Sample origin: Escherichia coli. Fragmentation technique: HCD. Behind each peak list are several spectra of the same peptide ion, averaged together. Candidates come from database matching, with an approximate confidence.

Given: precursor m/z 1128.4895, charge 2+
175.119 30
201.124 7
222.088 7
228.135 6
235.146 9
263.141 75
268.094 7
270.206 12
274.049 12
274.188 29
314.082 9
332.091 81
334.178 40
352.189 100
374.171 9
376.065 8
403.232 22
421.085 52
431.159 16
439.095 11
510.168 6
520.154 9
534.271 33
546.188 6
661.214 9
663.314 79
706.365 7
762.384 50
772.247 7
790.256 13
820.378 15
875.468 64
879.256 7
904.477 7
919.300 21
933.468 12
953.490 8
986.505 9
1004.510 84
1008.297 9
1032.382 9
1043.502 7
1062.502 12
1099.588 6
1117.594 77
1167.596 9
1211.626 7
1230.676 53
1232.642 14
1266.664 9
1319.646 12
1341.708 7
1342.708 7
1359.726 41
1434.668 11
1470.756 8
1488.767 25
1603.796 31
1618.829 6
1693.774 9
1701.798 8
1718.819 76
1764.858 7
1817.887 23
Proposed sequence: C[+57.0215]D[+15.9949]M[+15.9949]VDDEELLELVEMEVR - almost certain, 99%
Mods: carbamidomethylation on C1, oxidation on D2 and oxidation on M3
Formula: C91H150N22O38S3
Monoisotopic mass: 2254.9644 Da
Share of listed intensity explained: 59%
Bonds covered: 15 of 17
Interpreted peaks: y_8 = 1004.510; y_5 = 663.314; y_9 = 1117.594; y_14 = 1718.819; y_7 = 875.468; y_10 = 1230.676; b_3-H2O = 421.085; y_6 = 762.384; y_11 = 1359.726; y_4 = 534.271; y_13 = 1603.796; y_1 = 175.119; y_2 = 274.188; y_12 = 1488.767; y_15 = 1817.887; y_3 = 403.232; b_2-H2O = 274.049; b_3 = 439.095; y_8-H2O = 986.505; b_8-H2O = 1008.297; b_4-H2O = 520.154; y_14-NH3 = 1701.798; y_12-H2O = 1470.756; y_11-H2O M+1 = 1342.708; b_7-H2O = 879.256; y_11-H2O = 1341.708; y_9-H2O = 1099.588